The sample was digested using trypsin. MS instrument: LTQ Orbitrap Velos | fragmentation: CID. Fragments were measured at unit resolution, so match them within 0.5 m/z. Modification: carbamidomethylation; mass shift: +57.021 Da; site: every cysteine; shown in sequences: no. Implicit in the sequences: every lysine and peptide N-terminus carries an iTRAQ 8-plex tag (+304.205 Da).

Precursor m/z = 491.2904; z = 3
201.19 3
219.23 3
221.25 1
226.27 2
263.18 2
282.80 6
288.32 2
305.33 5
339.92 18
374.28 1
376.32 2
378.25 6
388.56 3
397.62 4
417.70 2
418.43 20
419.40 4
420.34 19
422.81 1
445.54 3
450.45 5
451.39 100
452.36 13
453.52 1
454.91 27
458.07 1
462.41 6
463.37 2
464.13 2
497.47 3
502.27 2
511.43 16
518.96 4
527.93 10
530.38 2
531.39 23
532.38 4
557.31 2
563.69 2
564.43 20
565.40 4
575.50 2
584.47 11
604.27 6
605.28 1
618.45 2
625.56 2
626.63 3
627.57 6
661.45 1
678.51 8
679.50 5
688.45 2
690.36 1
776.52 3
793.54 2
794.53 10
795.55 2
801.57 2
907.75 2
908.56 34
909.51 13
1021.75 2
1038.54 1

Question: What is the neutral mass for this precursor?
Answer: 1470.849 Da, where the mass equals 3 times (m/z − 1.00728).

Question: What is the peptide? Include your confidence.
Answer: LLM[Oxidation]DDLK - confident, 99%

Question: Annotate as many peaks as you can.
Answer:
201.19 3 unknown
219.23 3 unknown
221.25 1 unknown
226.27 2 unknown
263.18 2 unknown
282.80 6 y2²⁺
288.32 2 unknown
305.33 5 unknown
339.92 18 b3²⁺
374.28 1 unknown
376.32 2 unknown
378.25 6 unknown
388.56 3 unknown
397.62 4 unknown
417.70 2 unknown
418.43 20 b1
419.40 4 b1 iso1
420.34 19 unknown
422.81 1 unknown
445.54 3 unknown
450.45 5 unknown
451.39 100 y1
452.36 13 y1 iso1
453.52 1 unknown
454.91 27 b5²⁺
458.07 1 unknown
462.41 6 y5-H2O²⁺
463.37 2 unknown
464.13 2 unknown
497.47 3 unknown
502.27 2 unknown
511.43 16 b6²⁺
518.96 4 y6-H2O²⁺
527.93 10 y6²⁺
530.38 2 unknown
531.39 23 b2
532.38 4 b2 iso1
557.31 2 unknown
563.69 2 unknown
564.43 20 y2
565.40 4 y2 iso1
575.50 2 unknown
584.47 11 unknown
604.27 6 unknown
605.28 1 unknown
618.45 2 unknown
625.56 2 unknown
626.63 3 unknown
627.57 6 unknown
661.45 1 unknown
678.51 8 b3
679.50 5 unknown
688.45 2 unknown
690.36 1 unknown
776.52 3 y4-H2O
793.54 2 b4
794.53 10 y4
795.55 2 y4 iso1
801.57 2 unknown
907.75 2 unknown
908.56 34 b5
909.51 13 b5 iso1
1021.75 2 unknown
1038.54 1 unknown

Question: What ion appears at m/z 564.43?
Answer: m/z 564.43 corresponds to y2, i.e. the last 2 residues (LK), charge 1+.

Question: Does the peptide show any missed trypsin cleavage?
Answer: Missed sites: 0.

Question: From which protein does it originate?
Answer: Long-chain-fatty-acid--CoA ligase 1 (Acsl1, P18163, Rattus norvegicus), residues 351 to 357.